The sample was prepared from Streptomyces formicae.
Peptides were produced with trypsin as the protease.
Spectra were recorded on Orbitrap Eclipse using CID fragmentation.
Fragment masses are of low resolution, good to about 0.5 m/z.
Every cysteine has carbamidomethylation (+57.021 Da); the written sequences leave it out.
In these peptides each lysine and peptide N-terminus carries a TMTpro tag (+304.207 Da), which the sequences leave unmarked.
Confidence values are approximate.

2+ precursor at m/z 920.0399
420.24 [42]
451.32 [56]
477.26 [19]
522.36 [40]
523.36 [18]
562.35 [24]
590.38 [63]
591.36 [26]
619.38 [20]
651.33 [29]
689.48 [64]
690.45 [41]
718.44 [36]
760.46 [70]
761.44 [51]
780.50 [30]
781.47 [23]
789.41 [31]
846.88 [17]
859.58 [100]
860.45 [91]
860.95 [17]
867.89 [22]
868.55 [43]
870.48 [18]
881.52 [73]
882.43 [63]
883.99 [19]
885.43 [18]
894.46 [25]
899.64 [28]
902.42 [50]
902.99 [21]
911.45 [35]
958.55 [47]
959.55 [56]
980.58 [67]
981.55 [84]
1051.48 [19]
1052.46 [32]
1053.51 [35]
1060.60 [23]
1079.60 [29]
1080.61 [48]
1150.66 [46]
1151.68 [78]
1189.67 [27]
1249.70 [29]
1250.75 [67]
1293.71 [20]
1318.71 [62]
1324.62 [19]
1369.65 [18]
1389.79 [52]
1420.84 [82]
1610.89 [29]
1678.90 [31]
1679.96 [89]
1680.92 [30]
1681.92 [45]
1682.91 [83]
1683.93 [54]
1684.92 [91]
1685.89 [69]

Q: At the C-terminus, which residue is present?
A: Lysine, i.e. K.

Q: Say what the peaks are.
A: y1 = 451.32; y2 = 522.36; y3 = 651.33; y4 = 780.50; y5 = 881.52; y6 = 980.58; y7 = 1079.60; y8 = 1150.66; y9 = 1249.70; b1 = 420.24; b2 = 477.26; b3 = 590.38; b4 = 689.48; b5 = 760.46; b6 = 859.58; b7 = 958.55; a3 = 562.35; precursor-H2O^2+ = 911.45; y2 isotope = 523.36; b3 isotope = 591.36

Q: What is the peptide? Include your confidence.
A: DGIVAVVTEEAK
Posterior probability: 99%